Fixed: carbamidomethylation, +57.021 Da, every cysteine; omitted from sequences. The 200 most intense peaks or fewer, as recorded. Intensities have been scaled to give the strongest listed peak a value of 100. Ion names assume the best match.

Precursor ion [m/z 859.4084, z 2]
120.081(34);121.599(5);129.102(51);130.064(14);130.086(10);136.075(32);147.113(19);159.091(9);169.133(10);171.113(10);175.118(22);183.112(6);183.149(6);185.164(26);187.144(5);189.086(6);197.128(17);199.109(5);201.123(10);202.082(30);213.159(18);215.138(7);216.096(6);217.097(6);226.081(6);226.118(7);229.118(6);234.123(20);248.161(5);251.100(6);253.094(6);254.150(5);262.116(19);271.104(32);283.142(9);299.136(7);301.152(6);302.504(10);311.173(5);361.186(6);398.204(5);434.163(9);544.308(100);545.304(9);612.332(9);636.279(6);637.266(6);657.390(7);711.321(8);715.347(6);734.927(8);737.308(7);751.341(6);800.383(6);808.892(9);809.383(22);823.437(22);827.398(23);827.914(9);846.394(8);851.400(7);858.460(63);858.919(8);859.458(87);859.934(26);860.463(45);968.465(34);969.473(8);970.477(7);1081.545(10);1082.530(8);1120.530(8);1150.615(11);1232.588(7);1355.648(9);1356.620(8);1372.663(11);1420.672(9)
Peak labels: 120.081: imm(F), 129.102: y1-H2O, 130.086: y1-NH3, 147.113: y1, 171.113: a2, 199.109: b2, 248.161: y2, 637.266: b6, 711.321: y7, 751.341: y15-H2O²⁺, 800.383: y16-NH3²⁺, 808.892: y16²⁺, 968.465: y10, 969.473: y10 M+1, 970.477: y10 M+2, 1081.545: y11, 1355.648: y14-NH3, 1372.663: y14
Leading candidate: TPM(+15.99)GSFLGSLSSMSATK 0.99
Mods: oxidation on M3 | Theoretical neutral mass: 1716.8063 Da | Precursor mass error: -2.3 ppm | Share of listed intensity explained: 21% | Protein: acetyl-CoA C-acetyltransferase (100117970, A0A7M7Q6S2) | Residues: 32-48 | Neutral mass: 1716.802 Da

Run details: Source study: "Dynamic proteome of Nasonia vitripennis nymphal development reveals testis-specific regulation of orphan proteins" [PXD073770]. The specimen is from Nasonia vitripennis. The proteins had been digested by trypsin. Mass spectrometer: Q Exactive HF.